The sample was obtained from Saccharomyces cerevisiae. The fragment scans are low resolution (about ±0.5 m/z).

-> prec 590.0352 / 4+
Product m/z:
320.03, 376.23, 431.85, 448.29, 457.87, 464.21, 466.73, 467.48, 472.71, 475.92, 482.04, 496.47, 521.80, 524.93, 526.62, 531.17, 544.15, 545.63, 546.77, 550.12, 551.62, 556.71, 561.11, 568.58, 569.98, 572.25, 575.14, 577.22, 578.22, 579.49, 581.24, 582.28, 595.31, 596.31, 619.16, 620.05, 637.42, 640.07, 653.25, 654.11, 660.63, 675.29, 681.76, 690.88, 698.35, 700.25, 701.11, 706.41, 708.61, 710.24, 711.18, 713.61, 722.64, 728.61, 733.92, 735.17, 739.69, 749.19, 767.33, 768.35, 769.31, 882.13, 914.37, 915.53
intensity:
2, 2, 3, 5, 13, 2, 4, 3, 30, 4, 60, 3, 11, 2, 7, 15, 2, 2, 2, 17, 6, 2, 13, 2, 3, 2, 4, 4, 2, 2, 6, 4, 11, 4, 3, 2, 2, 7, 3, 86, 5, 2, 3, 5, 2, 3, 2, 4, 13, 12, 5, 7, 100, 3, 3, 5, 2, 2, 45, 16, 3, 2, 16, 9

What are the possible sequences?
(+229.16)-YALEREEGEHFGDFC(+57.02)IR
How sure: 0.99

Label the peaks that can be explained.
y3 448.29; y7++ 457.87; b10+++ 482.04; b11+++ 531.17; b12+++ 550.12; b7++ 561.11; y4 595.31; y4 isotope 596.31; b9++ 654.11; b4 706.41; y5 710.24; y5 isotope 711.18; b10++ 722.64; y6 767.33; y6 isotope 768.35; y7 914.37; y7 isotope 915.53

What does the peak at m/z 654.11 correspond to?
The identity of the m/z 654.11 peak is b9++: the first 9 residues (YALEREEGE), charge 2+.

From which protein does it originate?
Sulfite reductase [NADPH] subunit beta (MET5, P47169), residues 1404 to 1420.

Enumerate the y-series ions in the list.
y3, y4, y5, y6 and y7.